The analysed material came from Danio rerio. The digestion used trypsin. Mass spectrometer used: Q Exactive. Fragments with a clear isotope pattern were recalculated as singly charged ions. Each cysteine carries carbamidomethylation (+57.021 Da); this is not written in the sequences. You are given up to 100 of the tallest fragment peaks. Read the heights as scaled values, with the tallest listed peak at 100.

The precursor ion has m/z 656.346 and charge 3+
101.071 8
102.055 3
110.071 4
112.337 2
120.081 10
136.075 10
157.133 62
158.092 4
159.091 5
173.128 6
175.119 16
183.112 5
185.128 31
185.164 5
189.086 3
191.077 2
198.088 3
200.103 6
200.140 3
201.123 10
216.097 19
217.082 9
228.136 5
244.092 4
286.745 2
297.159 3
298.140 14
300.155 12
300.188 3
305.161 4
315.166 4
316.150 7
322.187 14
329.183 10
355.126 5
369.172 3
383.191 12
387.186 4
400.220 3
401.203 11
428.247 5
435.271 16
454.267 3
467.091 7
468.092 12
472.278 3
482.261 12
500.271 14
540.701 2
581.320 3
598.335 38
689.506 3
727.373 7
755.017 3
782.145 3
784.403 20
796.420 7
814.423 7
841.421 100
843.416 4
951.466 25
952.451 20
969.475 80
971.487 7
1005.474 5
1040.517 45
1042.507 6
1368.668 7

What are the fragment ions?
175.119  y1
322.187  y2
435.271  y3
598.335  y4
727.373  y5
784.403  y6
841.421  y7
969.475  y8
1040.517  y9
185.128  b2
300.155  b3
401.203  b4
500.271  b5
814.423  b8
158.092  y1-NH3
305.161  y2-NH3
951.466  y8-H2O
952.451  y8-NH3
383.191  b4-H2O
482.261  b5-H2O
796.420  b8-H2O
157.133  a2
472.278  a5
173.128  int. TV-CO
183.112  int. TV-H2O
189.086  int. DT-CO
198.088  int. TN-H2O
200.103  int. AQ
200.140  int. NL-CO
201.123  int. TV
216.097  int. TN
217.082  int. DT
228.136  int. NL
244.092  int. GGE
298.140  int. DTV-H2O
315.166  int. VTN
316.150  int. DTV
329.183  int. TNL
400.220  int. TNLA
428.247  int. VTNL
101.071  Q immonium
102.055  E immonium
120.081  F immonium
136.075  Y immonium

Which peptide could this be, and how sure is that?
ALDTVVTNLAQGGEYIFR
Chance of being right: 99%

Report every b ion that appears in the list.
b2, b3, b4, b5 and b8.

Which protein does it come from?
Titin isoform X1 (ttn.2, A0AC58GHF7), residues 21883 to 21900.

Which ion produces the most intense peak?
m/z 841.421 represents y7, namely the last 7 residues (GGEYIFR), charge 1+.

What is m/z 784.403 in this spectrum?
Identity of m/z 784.403: y6 - the last 6 residues (GEYIFR), charge 1+.